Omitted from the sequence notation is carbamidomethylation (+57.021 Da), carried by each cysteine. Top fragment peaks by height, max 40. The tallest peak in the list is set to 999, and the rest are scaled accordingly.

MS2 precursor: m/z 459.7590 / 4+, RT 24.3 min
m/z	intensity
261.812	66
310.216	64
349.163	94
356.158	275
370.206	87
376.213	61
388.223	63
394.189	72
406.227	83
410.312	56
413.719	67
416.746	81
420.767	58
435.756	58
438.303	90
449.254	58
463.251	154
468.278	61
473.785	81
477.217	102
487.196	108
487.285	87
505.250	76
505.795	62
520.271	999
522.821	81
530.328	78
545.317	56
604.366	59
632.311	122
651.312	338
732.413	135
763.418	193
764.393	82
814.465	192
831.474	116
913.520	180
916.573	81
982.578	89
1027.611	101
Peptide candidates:
#1 LQQAGHKPIVLMGGGTTK, probability 90%
Elemental formula: C80H138N24O23S
Precursor mass error: -1.0 ppm
Explained intensity: 44%
Measured neutral mass: 1835.007 Da
Peaks accounted for:
* 370.206 = b3
* 388.223 = y4-18
* 406.227 = y4
* 438.303 = int. KPIV
* 463.251 = y5
* 487.285 = b9^2+
* 520.271 = y6
* 651.312 = y7
* 763.418 = b7
* 764.393 = y8

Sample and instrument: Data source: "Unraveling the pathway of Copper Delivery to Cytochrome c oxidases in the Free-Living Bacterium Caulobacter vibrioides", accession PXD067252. Source species: Caulobacter vibrioides NA1000. Experimental condition: strain: NA1000; material: whole cells. Proteolytic enzyme: trypsin. MS instrument: timsTOF Pro.